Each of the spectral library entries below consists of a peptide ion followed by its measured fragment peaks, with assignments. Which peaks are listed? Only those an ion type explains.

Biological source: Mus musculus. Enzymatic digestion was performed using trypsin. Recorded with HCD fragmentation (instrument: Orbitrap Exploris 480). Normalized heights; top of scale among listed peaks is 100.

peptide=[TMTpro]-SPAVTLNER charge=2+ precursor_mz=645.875
picco 158.093 int. 12 [y1-NH3]
picco 175.120 int. 81 [y1]
picco 268.167 int. 21 [int(PAV)]
picco 287.137 int. 6 [y2-NH3]
picco 304.164 int. 12 [y2]
picco 305.216 int. 17 [cleaved tag]
picco 364.253 int. 18 [a1]
picco 369.216 int. 15 [int(PAVT)]
picco 392.248 int. 54 [b1]
picco 401.181 int. 25 [y3-NH3]
picco 418.208 int. 11 [y3]
picco 482.301 int. 5 [int(PAVTL)]
picco 514.265 int. 7 [y4-NH3]
picco 531.291 int. 7 [y4]
picco 532.347 int. 6 [a3]
picco 560.341 int. 40 [b3]
picco 615.313 int. 8 [y5-NH3]
picco 631.415 int. 11 [a4]
picco 632.340 int. 15 [y5]
picco 636.870 int. 9 [precursor-H2O++]
picco 659.410 int. 37 [b4]
picco 731.409 int. 12 [y6]
picco 742.448 int. 17 [b5-H2O]
picco 760.459 int. 33 [b5]
picco 802.447 int. 8 [y7]
picco 873.542 int. 11 [b6]
picco 882.472 int. 17 [y8-NH3]
picco 899.500 int. 100 [y8]
picco 987.590 int. 5 [b7]
Est. probability: 99%

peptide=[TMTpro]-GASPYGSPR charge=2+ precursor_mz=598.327
picco 158.093 int. 25 [y1-NH3]
picco 175.120 int. 63 [y1]
picco 255.147 int. 100 [y2-NH3]
picco 272.174 int. 55 [y2]
picco 305.217 int. 29 [cleaved tag]
picco 362.239 int. 21 [b1]
picco 416.228 int. 10 [y4]
picco 433.276 int. 44 [b2]
picco 502.298 int. 28 [b3-H2O]
picco 520.309 int. 78 [b3]
picco 589.324 int. 12 [precursor-H2O++]
picco 659.320 int. 36 [y6-NH3]
picco 676.345 int. 42 [y6]
picco 746.350 int. 16 [y7-NH3]
picco 752.432 int. 17 [a5]
picco 763.377 int. 13 [y7]
picco 780.426 int. 16 [b5]
picco 834.417 int. 17 [y8]
picco 837.449 int. 30 [b6]
picco 896.488 int. 12 [a7]
picco 924.483 int. 30 [b7]
Est. probability: 99%

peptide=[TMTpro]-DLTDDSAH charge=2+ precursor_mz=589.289
picco 156.077 int. 100 [y1]
picco 209.104 int. 4 [y2-H2O]
picco 227.115 int. 13 [y2]
picco 305.216 int. 4 [cleaved tag]
picco 314.147 int. 5 [y3]
picco 420.243 int. 17 [b1]
picco 429.174 int. 5 [y4]
picco 533.328 int. 13 [b2]
picco 634.377 int. 7 [b3]
picco 749.404 int. 15 [b4]
picco 864.430 int. 32 [b5]
picco 923.464 int. 5 [a6]
picco 933.451 int. 7 [b6-H2O]
picco 951.464 int. 14 [b6]
picco 994.507 int. 7 [a7]
picco 1022.500 int. 6 [b7]
Est. probability: 99%